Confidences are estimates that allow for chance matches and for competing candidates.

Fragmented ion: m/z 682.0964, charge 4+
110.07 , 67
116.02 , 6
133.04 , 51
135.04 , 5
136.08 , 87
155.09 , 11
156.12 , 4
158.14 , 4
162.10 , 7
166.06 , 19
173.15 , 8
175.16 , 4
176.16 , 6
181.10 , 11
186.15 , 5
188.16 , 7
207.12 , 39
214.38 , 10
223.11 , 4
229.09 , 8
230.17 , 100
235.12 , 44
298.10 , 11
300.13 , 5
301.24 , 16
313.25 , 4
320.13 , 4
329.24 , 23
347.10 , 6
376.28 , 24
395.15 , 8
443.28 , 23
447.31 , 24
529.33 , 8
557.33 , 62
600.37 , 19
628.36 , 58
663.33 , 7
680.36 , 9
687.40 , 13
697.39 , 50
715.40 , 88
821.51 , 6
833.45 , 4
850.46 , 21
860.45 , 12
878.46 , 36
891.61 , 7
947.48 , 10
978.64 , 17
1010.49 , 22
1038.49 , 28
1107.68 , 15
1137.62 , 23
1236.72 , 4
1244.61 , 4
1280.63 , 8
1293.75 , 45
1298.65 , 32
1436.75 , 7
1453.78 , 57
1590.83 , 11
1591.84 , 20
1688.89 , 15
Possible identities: {"[TMT6plex]-VNNASYC[Carbamidomethyl]PHC[Carbamidomethyl]GEESSK[TMT6plex]AK[TMT6plex]": "99%"}
Calculated mass: 2724.3568 Da
Precursor mass error: -0.1 ppm
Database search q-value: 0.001
Protein: Histone-lysine N-methyltransferase EHMT1 (EHMT1, Q9H9B1)
Protein positions: 621-638
Neutral mass: 2724.356 Da
Fragment annotation: 110.07 imm H, 133.04 imm C(cam), 136.08 imm Y, 207.12 int. PH-CO, 229.09 int. NN, 230.17 cleaved tag, 235.12 int. PH, 298.10 int. HC[Carbamidomethyl], 300.13 int. NNA, 301.24 a1, 329.24 b1, 347.10 int. C[Carbamidomethyl]GE, 376.28 y1, 395.15 int. C[Carbamidomethyl]PH, 443.28 b2, 447.31 y2, 529.33 a3, 557.33 b3, 600.37 a4, 628.36 b4, 687.40 a5, 697.39 b5-H2O, 715.40 b5, 850.46 a6, 860.45 b6-H2O, 878.46 b6, 891.61 y4, 978.64 y5, 1010.49 a7, 1038.49 b7, 1107.68 y6, 1236.72 y7, 1293.75 y8, 1436.75 y9-NH3, 1453.78 y9, 1590.83 y10, 1591.84 y10 iso1

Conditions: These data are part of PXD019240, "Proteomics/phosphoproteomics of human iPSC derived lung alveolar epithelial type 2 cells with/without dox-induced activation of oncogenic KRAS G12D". Species sampled: Homo sapiens. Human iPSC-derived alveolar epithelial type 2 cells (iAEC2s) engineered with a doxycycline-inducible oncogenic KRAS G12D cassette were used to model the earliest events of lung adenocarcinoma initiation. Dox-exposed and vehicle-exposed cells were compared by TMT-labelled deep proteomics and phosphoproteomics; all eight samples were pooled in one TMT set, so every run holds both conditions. Sample details: strain: iPSC line with NKX2-1 GFP and SFTPC tdTomato reporters; material: iPSC-derived alveolar epithelial type 2 cells; genotype: doxycycline-inducible KRAS G12D in AAVS1; extract: whole proteome; tmt mix: doxycycline vs vehicle. Enzymatic digestion was performed using trypsin. Acquisition instrument: Q Exactive HF-X. Fragment m/z values are singly charged equivalents where a charge could be assigned, and as recorded otherwise.